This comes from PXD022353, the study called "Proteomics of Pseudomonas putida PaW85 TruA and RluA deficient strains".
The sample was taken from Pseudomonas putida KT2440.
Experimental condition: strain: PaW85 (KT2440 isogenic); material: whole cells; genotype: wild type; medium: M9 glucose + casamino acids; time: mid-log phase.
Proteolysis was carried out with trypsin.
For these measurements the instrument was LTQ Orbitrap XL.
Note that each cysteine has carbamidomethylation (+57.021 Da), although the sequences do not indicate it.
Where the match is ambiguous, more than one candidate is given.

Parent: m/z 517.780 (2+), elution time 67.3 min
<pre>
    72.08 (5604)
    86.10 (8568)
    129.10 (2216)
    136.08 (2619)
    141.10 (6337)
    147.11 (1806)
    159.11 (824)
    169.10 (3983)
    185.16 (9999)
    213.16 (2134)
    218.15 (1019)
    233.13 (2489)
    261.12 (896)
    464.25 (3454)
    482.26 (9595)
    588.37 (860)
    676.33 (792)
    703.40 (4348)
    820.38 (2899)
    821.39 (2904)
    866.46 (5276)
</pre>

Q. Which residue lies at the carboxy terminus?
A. K, that is, lysine.

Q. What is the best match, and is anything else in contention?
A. {"APYDATVVAK": "very high, 99%"}

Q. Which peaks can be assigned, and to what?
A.
72.08  V immonium
129.10  y1-H2O+
136.08  Y immonium
141.10  a2+
147.11  y1+
169.10  b2+
218.15  y2+
233.13  PY-CO internal
261.12  PY internal
482.26  y9++
588.37  y6+
703.40  y7+
866.46  y8+

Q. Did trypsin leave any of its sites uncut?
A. No site was missed.

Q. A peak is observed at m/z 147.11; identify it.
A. m/z 147.11 is assigned as y1+, that is, the last residue (K), charge 1+.

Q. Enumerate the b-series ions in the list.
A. b2.